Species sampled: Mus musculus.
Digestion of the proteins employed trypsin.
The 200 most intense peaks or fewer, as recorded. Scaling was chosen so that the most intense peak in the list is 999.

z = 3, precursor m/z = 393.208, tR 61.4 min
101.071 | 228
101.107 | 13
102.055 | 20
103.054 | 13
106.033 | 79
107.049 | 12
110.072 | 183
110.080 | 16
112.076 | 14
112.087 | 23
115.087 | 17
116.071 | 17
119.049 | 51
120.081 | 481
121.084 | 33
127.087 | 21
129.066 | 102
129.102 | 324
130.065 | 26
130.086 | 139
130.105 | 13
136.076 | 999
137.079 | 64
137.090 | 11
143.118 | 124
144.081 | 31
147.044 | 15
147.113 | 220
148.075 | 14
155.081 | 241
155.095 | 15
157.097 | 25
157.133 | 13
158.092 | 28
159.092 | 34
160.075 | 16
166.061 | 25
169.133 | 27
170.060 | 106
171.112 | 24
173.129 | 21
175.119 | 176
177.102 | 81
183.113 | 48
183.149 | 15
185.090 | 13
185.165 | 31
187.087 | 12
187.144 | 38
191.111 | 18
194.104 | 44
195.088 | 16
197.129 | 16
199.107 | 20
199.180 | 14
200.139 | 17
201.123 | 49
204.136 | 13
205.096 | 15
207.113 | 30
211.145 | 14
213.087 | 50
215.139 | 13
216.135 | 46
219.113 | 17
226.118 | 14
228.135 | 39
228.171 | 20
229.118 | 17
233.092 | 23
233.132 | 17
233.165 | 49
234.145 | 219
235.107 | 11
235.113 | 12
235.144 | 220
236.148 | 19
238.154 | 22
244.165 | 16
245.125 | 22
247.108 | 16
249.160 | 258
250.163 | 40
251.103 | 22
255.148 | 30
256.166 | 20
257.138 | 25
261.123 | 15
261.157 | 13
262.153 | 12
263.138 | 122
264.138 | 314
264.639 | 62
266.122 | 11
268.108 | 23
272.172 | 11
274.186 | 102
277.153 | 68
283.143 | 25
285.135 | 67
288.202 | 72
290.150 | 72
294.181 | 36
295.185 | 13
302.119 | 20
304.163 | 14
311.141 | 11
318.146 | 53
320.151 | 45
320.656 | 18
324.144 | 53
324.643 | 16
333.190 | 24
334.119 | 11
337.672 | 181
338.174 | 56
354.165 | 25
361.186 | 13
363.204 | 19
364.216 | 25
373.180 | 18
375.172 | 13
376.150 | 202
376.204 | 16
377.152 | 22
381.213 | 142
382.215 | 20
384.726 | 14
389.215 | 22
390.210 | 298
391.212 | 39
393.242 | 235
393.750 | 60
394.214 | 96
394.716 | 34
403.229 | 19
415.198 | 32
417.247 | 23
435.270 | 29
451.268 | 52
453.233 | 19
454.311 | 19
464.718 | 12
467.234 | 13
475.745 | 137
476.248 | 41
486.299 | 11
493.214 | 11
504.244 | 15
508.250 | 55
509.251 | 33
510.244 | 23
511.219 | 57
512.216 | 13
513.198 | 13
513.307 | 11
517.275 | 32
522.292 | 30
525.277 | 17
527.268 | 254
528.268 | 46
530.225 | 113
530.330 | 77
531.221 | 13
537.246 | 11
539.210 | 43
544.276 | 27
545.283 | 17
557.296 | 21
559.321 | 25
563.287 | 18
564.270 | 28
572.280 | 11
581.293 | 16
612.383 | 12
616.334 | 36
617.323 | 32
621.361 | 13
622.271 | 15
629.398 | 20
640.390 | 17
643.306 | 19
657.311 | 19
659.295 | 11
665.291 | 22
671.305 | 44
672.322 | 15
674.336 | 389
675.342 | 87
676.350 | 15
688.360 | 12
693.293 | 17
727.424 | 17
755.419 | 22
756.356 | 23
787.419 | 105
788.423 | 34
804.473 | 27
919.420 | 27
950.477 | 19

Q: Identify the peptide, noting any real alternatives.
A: GAVYIFHGASR
Probability correct: 0.99

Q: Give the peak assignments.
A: 136.076 Y immonium; 120.081 F immonium; 674.336 y6; 264.138 y5 2+; 390.210 y4; 249.160 YI-CO internal; 527.268 y5; 101.071 a2; 235.144 VY-CO internal; 110.072 H immonium; 337.672 y6 2+; 175.119 y1; 475.745 y8 2+; 143.118 AV-CO internal; 263.138 VY internal; 787.419 y7; 129.066 b2; 675.342 y6 isotope; 277.153 YI internal; 285.135 FH internal; 137.079 Y immonium isotope; 264.639 y5 2+ isotope; 338.174 y6 2+ isotope; 233.165 IF-CO internal; 528.268 y5 isotope; 476.248 y8 2+ isotope; 250.163 YI-CO internal isotope; 391.212 y4 isotope; 228.135 b3; 788.423 y7 isotope; 121.084 F immonium isotope; 158.092 y1-NH3; 257.138 FH-CO internal; 171.112 AV internal; 333.190 y3; 112.087 R-NH3 immonium; 510.244 y5-NH3; 245.125 y2-NH3; 657.311 y6-NH3; 236.148 VY-CO internal isotope; 950.477 y8; 200.139 a3; 525.277 y9 2+; 195.088 HG internal; 676.350 y6 2nd isotope; 261.157 IF internal; 467.234 y8-NH3 2+; 262.153 y2; 266.122 HGA internal

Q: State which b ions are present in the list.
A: b2 and b3.